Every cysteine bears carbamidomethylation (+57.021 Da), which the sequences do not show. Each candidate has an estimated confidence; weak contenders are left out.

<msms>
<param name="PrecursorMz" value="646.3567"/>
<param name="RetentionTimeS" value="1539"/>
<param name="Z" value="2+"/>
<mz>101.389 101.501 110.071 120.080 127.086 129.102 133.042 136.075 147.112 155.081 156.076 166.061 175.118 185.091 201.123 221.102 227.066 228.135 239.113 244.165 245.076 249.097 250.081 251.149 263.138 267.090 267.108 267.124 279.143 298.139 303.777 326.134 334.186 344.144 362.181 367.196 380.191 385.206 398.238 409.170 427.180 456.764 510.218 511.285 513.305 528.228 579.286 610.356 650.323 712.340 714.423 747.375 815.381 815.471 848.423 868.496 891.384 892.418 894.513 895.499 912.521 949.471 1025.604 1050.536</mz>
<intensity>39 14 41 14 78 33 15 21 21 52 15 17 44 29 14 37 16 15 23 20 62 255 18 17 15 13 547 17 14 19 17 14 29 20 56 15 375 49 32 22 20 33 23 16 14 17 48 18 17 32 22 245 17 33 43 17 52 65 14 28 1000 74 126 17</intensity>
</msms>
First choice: EHIPTAQLVQR [secure, 99%]
Elemental formula: C56H94N18O17; Error: -4.3 ppm; Share of listed intensity explained: 64%; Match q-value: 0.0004; Measured neutral mass: 1290.699 Da
Ions assigned:
  175.12 y1
  714.42 y6
  815.47 y7
  912.52 y8
  456.76 y8 2+
  1025.60 y9
  513.31 y9 2+
  267.11 b2
  380.19 b3
  894.51 y8-H2O
  895.50 y8-NH3
  249.10 b2-H2O
  362.18 b3-H2O
  239.11 a2
  228.14 internal VQ
  251.15 internal HI
  511.29 internal PTAQL
  610.36 internal PTAQLV
  110.07 imm. H

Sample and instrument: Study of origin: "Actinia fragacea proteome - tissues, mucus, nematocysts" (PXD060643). The sample was prepared from Actinia fragacea. Experimental condition: extract: SDT buffer protein extract, trypsin digest. The protein sample was treated with trypsin for digestion. Data were collected with HCD fragmentation on Q Exactive HF.